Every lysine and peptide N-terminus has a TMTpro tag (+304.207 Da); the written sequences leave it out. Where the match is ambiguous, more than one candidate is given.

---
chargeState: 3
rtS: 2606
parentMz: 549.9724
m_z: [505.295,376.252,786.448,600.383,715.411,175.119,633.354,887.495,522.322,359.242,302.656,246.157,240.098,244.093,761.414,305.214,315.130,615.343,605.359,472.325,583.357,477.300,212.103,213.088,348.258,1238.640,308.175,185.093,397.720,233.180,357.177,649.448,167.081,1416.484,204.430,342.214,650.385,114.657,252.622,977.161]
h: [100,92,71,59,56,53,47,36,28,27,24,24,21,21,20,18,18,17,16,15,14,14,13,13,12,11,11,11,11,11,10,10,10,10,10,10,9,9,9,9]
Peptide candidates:
1. AEQQTADQLLAR (prob. 0.99)
Mods: only the fixed ones
Chemical formula: C63[13C]7H119N19[15N]2O24
Calculated mass: 1646.8912 Da
Mass error: +2.5 ppm
Backbone bonds with an ion: 11 of 11
From protein: Laminin subunit gamma-1 (Lamc1, P02468)
Location: 1328-1339
Species: Mus musculus
Fragment assignments:
  175.119 y1
  246.157 y2
  359.242 y3
  472.325 y4
  600.383 y5
  715.411 y6
  786.448 y7
  887.495 y8
  376.252 b1
  505.295 b2
  633.354 b3
  761.414 b4
  342.214 y3-NH3
  583.357 y5-NH3
  615.343 b3-H2O
  348.258 a1
  477.300 a2
  605.359 a3
  244.093 int. DQ
  315.130 int. ADQ
  357.177 int. DQL
  305.214 tag ion

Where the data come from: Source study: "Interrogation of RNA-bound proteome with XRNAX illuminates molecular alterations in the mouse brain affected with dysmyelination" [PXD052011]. Source organism: Mus musculus. Experimental condition: material: whole brain. For digestion, trypsin was used. Fragmentation: HCD; instrument: Q Exactive HF-X.